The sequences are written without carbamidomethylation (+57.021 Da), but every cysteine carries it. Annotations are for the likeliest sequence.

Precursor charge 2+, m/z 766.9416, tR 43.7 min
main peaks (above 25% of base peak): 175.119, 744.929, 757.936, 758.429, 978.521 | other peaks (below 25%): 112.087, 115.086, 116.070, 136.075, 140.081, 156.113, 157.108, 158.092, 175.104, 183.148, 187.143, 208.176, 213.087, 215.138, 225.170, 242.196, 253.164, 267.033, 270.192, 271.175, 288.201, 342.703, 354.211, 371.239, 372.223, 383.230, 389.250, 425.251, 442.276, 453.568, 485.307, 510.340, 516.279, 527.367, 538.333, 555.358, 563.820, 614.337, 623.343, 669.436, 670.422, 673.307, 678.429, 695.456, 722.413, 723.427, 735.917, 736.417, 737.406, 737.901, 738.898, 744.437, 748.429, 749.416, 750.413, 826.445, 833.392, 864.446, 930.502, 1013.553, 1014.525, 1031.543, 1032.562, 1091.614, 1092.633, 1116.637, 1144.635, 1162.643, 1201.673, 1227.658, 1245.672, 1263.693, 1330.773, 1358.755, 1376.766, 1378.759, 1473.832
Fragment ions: y1 +R at 175.119, y2 +L at 288.201, y3 +T at 389.250, y8 at 978.521, y9 +L at 1091.614, y10 +A at 1162.643, y11 +T at 1263.693, y12 +L at 1376.766, b2 +RL at 270.192, b3 +T at 371.239, b4 +A at 442.276, b5 +L at 555.358, b8 +PDY at 930.502, b9 +T at 1031.543, b9++ at 516.279, b10 +L at 1144.635, b11 +T at 1245.672, b11++ at 623.343, b12 +L at 1358.755, y1-H2O at 157.108, y1-NH3 at 158.092, y2-NH3 at 271.175, y3-NH3 at 372.223, y4-NH3 at 485.307, y6-H2O at 748.429, y7-NH3 at 864.446, b2-NH3 at 253.164, b3-NH3 at 354.211, b4-NH3 at 425.251, b5-NH3 at 538.333, b7-NH3 at 750.413, b9-NH3 at 1014.525, b10-H2O++ at 563.820, b11-H2O at 1227.658, b11-H2O++ at 614.337, a2 at 242.196, a5 at 527.367, a10 at 1116.637, a12 at 1330.773, p-H2O++ at 757.936, p-NH3++ at 758.429, LT-CO internal at 187.143, PD internal at 213.087, LT internal at 215.138, TALP internal at 383.230, Imm-R-NH3 at 112.087, Imm-Y at 136.075
Peptide candidates:
* RLTALPDYTLTLR (near certain, 99%)
Chemical formula: C69H117N19O20 | Precursor error: -2.3 ppm | Cleavages seen: 10 of 12 | Protein: Neuroligin-3 (NLGN3, Q9NZ94) | Position in protein: 785-797 | Protein's organism: Homo sapiens | Measured neutral mass: 1531.869 Da | Order not fixed by the main ion series: P6-Y8

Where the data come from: The sample under study is from Homo sapiens. The fragments were produced by HCD.